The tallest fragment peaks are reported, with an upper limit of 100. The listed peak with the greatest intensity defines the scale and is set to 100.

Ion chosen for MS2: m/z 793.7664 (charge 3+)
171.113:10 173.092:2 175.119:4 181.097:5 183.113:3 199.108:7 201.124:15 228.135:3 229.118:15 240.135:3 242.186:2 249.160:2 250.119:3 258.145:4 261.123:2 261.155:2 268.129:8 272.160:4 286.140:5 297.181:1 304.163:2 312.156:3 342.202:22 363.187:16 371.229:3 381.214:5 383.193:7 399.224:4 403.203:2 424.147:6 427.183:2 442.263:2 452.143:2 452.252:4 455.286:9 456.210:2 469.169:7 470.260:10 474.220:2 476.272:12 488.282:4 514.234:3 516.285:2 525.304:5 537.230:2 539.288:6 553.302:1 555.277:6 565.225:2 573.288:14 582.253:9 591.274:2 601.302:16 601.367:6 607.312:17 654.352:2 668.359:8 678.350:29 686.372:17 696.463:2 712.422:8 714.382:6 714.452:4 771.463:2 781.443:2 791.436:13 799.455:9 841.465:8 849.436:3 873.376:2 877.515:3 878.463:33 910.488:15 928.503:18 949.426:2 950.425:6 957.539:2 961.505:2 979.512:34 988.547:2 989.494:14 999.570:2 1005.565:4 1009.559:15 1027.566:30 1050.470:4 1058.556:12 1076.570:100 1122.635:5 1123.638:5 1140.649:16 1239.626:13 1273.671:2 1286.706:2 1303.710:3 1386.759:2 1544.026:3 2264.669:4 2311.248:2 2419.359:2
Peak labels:
ion	m/z
y3 +SEK	363.19
y4 +I	476.27
y5 +M	607.31
y5++	304.16
y6 +A	678.35
y7 +L	791.44
y8 +S	878.46
y9 +T	979.51
y10 +P	1076.57
y11 +Y	1239.63
b2 +DL	229.12
b3 +L	342.20
b4 +L	455.29
b6 +KE	712.42
b7 +E	841.47
b8 +S	928.50
b9 +V	1027.57
b10 +L	1140.65
b11 +Y	1303.71
y2-H2O	258.15
y3-H2O++	173.09
y9-H2O	961.51
y10-H2O	1058.56
b8-H2O	910.49
b9-H2O	1009.56
b10-H2O	1122.64
a2	201.12
a9	999.57
internal PT-CO	171.11
internal PT-H2O	181.10
internal PT	199.11
internal LK	242.19
internal YP	261.12
internal PTS-H2O	268.13
internal SLA	272.16
internal PTS	286.14
internal LKE	371.23
internal PTSL	399.22
internal SLAM	403.20
internal PTSLA	470.26
internal KEES	474.22
internal PTSLAM	601.30
b10-H2O 13C	1123.64
Interpretation: DLLLKEESVLYPTSLAMISEK [99%]
Modified residues: none | Chemical formula: C107H179N23O35S | Theoretical neutral mass: 2378.2655 Da | Precursor error: +5.0 ppm | Intensity explained: 71% | Bond coverage: 16 of 20 | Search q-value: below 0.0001 | Measured neutral mass: 2378.277 Da | Order not fixed by the main ion series: D1-L2, K5-E6, S19-K21

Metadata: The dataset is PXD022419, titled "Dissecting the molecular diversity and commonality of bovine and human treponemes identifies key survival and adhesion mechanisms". Peptides were produced with trypsin as the protease. Mass spectrometer: Q Exactive.